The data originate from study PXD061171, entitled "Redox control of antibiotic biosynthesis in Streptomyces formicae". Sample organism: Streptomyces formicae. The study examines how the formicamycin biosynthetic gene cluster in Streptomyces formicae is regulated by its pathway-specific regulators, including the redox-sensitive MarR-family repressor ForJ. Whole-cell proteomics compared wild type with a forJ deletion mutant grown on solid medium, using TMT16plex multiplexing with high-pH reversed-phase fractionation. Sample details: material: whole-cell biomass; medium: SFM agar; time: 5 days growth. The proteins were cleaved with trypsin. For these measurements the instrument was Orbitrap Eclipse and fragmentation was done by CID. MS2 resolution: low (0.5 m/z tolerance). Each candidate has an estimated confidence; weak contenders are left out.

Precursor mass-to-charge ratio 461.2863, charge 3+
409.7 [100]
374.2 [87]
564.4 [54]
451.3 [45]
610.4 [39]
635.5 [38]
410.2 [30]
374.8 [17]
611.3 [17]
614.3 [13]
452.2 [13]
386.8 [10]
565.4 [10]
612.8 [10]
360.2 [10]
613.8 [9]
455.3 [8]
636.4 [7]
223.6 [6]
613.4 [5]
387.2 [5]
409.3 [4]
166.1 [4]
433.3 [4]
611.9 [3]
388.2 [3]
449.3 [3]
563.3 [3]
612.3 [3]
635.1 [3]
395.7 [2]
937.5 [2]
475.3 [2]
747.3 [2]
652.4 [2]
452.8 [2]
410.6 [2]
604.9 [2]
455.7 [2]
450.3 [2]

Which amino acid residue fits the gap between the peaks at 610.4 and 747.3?
The spacing comes out at 136.9. That corresponds to histidine (H), residue mass 137.1.

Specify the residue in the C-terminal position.
K = lysine.

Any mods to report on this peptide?
Yes, as follows: a TMTpro tag on the N-terminus and a TMTpro tag on K7.

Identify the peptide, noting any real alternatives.
[+304.2071]-FSAHALK[+304.2071]
ID confidence: high

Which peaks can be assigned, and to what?
451.3 = y1; 564.4 = y2; 635.5 = y3; 386.8 = y4 2+; 610.4 = b3; 747.3 = b4; 374.2 = b4 2+; 409.7 = b5 2+; 433.3 = y1-H2O; 455.3 = precursor-H2O 3+; 565.4 = y2 13C; 611.3 = b3 13C; 636.4 = y3 13C